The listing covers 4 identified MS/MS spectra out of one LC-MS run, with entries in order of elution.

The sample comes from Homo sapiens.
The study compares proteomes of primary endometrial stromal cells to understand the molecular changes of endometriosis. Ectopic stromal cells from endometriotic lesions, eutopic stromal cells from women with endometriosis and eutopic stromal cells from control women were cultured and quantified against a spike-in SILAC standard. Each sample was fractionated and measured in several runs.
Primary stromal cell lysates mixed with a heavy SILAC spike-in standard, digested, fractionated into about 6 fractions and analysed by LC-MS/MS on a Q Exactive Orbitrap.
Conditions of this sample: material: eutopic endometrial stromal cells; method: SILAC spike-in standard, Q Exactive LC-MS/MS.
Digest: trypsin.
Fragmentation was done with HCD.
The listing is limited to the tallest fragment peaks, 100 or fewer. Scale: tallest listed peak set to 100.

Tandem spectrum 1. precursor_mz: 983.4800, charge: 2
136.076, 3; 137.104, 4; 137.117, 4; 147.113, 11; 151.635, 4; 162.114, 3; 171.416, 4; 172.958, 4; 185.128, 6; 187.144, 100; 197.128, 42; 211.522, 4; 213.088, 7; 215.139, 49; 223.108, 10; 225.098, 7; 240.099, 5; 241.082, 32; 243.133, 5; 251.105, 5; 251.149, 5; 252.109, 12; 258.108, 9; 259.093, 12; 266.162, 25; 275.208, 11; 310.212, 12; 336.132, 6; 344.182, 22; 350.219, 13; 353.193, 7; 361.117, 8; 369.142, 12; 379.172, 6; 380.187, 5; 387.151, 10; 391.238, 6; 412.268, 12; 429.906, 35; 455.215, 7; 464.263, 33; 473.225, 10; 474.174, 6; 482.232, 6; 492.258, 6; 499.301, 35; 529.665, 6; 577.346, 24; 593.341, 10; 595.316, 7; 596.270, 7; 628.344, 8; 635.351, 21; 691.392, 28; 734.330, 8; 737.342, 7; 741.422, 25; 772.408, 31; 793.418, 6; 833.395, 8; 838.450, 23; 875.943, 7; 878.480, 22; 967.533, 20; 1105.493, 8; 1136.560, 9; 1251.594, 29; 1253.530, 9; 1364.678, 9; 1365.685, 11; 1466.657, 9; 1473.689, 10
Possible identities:
#1 TIEEQLDEEHLESHKK as its M+1 isotope - 90%
Observed mass: 1964.945 Da (M+1 peak)
Matched peaks:
y1: 147.113
a2: 187.144
b2-H2O: 197.128
b2: 215.139
internal SH: 225.098
internal EQ-H2O: 240.099
internal EE-H2O: 241.082
internal IE: 243.133
internal HL: 251.149
internal EQ: 258.108
internal EE: 259.093
internal HK: 266.162
y2: 275.208
b3: 344.182
internal SHK: 353.193
internal EEQ-H2O: 369.142
internal EEQ: 387.151
y3: 412.268
b4-H2O: 455.215
b4: 473.225
y4: 499.301
y5: 628.344
y6: 741.422
y7: 878.480
y9: 1136.560
y10: 1251.594
y11: 1364.678
y11 isotope: 1365.685
b12: 1466.657

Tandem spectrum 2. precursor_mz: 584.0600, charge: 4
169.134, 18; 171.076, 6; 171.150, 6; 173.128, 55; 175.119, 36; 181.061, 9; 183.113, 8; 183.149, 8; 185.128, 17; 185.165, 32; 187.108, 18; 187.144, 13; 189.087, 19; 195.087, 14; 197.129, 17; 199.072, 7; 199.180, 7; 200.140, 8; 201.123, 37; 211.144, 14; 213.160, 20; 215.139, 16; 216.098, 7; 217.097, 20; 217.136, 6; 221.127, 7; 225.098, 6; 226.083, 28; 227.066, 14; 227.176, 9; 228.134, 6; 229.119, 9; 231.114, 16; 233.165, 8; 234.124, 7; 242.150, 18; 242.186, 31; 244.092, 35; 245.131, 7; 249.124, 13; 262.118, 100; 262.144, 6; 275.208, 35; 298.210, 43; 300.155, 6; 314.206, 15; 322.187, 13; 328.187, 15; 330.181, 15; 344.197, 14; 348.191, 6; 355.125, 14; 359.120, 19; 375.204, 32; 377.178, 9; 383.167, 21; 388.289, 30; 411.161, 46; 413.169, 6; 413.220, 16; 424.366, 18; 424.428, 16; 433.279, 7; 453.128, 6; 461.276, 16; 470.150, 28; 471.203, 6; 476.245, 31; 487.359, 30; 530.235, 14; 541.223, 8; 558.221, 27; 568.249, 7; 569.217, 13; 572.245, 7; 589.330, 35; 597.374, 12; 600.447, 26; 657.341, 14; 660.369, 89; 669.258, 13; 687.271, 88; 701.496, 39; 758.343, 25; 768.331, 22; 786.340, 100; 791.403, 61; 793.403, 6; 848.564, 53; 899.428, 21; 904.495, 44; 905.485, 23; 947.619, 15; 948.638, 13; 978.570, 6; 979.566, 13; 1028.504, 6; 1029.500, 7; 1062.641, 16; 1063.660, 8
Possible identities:
#1 DTGHFEVLQNEDVFTLVLKK as its M+1 isotope - 85%
#2 something else - 15%
Observed mass: 2332.211 Da (M+1 peak)
Matched peaks:
a2: 189.087
b2-H2O: 199.072
y2: 275.208
internal TLV: 314.206
internal VFT-H2O: 330.181
internal VFT: 348.191
internal NED: 359.120
a4: 383.167
y3: 388.289
b4: 411.161
internal VFTL: 461.276
y4: 487.359
a5: 530.235
b5: 558.221
y5: 600.447
b6-H2O: 669.258
b6: 687.271
y6: 701.496
a7: 758.343
b7-H2O: 768.331
b7: 786.340
y7: 848.564
b8: 899.428
y8: 947.619
b18++: 1029.500
y9: 1062.641

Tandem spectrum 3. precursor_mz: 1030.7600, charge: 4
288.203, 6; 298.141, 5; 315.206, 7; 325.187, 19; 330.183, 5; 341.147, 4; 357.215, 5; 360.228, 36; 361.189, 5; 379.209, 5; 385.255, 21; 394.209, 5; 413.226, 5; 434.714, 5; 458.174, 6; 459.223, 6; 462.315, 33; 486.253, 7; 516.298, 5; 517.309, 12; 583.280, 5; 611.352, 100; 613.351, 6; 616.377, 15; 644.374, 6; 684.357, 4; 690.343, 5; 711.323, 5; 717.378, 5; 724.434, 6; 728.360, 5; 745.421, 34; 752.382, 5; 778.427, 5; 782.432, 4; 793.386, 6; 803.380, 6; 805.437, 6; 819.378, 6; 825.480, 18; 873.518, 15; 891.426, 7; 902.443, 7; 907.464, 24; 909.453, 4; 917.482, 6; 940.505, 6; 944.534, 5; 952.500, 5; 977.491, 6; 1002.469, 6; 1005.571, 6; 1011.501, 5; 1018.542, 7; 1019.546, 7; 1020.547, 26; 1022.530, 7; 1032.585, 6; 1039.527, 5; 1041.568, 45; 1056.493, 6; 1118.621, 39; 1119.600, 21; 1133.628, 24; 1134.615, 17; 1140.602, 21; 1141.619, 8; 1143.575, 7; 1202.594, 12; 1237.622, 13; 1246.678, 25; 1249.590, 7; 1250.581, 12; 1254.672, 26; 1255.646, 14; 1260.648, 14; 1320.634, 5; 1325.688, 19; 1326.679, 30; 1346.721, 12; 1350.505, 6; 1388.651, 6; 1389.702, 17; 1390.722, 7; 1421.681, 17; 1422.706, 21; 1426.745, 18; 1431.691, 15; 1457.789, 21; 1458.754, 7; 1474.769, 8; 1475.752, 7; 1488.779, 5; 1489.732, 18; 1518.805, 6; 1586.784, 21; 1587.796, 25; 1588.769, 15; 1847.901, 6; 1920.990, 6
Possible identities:
#1 KDIENQYETQITQIEHEVSSSGQEVQSSAKEVTQLR as its M+1 isotope - 85%
#2 something else - 15%
Observed mass: 4119.011 Da (M+1 peak)
Matched peaks:
y2: 288.203
b3: 357.215
b4: 486.253
y9++: 516.298
y4: 517.309
b5-NH3: 583.280
y5: 616.377
b6-NH3: 711.323
b6: 728.360
y6: 745.421
y7: 873.518
b7: 891.426
y17++: 917.482
b8-H2O: 1002.469
y10: 1118.621
y21++: 1143.575
y11: 1246.678
b10: 1249.590
b22-NH3++: 1250.581
y23-H2O++: 1255.646
y26-H2O++: 1426.745
y13: 1474.769
y18: 1920.990

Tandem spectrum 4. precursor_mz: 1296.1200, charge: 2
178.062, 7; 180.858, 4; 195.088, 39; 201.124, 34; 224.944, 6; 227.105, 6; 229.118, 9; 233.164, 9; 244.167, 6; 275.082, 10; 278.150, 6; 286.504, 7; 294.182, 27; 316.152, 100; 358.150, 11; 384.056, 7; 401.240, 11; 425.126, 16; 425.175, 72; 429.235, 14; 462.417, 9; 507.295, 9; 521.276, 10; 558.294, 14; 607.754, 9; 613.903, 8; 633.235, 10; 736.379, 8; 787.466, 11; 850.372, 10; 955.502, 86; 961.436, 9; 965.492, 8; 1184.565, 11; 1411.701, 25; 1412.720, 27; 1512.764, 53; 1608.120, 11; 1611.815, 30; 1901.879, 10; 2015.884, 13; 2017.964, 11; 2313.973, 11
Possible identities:
#1 SLDLFNC(+57.02)EVTNLNDYRENVFK as its M+1 isotope - 90%
Observed mass: 2590.225 Da (M+1 peak)
Matched peaks:
b2: 201.124
internal LD: 229.118
internal NC(+57.02): 275.082
y2: 294.182
b3: 316.152
a4: 401.240
b4: 429.235
y4: 507.295
b5-H2O: 558.294
b7: 850.372
y7: 955.502
y9: 1184.565
y11: 1411.701
y13: 1611.815